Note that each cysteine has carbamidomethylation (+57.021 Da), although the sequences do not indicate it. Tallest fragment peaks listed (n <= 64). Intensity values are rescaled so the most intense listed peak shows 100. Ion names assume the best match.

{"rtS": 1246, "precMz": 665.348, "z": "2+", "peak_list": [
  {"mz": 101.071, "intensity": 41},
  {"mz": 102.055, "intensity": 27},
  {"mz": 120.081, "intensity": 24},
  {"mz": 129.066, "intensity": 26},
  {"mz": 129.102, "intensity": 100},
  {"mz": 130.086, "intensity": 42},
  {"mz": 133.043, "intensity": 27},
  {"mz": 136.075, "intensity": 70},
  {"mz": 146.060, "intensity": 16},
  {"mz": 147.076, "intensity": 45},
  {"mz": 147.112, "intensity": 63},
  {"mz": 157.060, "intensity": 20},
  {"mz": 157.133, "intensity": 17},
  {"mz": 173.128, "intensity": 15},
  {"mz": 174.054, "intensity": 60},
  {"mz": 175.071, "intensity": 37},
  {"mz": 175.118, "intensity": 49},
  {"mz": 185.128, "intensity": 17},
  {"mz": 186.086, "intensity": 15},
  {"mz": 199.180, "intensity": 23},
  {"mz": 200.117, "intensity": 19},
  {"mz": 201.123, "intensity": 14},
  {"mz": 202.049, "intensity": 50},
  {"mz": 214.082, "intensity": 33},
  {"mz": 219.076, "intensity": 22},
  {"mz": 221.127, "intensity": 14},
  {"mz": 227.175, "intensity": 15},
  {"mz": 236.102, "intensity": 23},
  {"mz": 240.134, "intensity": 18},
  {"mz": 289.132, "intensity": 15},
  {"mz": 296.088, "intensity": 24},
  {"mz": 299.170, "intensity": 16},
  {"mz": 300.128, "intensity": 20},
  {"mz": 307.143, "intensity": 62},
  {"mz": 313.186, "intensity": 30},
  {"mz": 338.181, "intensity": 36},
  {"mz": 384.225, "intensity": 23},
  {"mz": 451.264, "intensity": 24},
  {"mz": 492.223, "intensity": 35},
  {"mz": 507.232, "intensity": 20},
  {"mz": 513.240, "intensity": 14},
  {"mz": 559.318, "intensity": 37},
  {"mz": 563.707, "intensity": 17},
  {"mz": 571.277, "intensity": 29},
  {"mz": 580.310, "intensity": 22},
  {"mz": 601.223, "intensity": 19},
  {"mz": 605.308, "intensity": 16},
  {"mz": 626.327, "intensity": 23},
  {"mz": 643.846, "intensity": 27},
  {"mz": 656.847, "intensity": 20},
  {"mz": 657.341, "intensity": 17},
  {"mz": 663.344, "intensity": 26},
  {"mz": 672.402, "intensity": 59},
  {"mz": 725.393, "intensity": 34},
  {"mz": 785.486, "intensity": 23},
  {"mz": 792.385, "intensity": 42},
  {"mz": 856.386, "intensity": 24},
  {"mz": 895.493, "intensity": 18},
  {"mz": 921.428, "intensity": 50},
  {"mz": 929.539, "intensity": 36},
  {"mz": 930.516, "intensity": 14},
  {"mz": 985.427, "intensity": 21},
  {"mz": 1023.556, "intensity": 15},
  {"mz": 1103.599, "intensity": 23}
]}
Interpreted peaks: 147.112 = y(1) +K, 307.143 = y(2) +C, 492.223 = y(4) +GQ, 605.308 = y(5) +I, 200.117 = b(1) +[Carbamyl]-R, 513.240 = b(4) +PSE, 626.327 = b(5) +I, 725.393 = b(6) +V, 895.493 = b(8) +IG, 1023.556 = b(9) +Q, 129.102 = y(1)-18, 130.086 = y(1)-17, 289.132 = y(2)-18, 101.071 = Q immonium, 102.055 = E immonium, 133.043 = C(cam) immonium
Matches:
1) [Carbamyl]-RPSEIVIGQCK (0.55)
Measured neutral mass: 1328.681 Da

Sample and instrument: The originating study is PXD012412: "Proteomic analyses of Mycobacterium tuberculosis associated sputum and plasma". Species in the dataset: Mycobacterium tuberculosis and Homo sapiens. Sample details: material: blood plasma; extract: FASP tryptic digest. Proteolysis was carried out with trypsin. MS instrument: Q Exactive | fragmentation: HCD.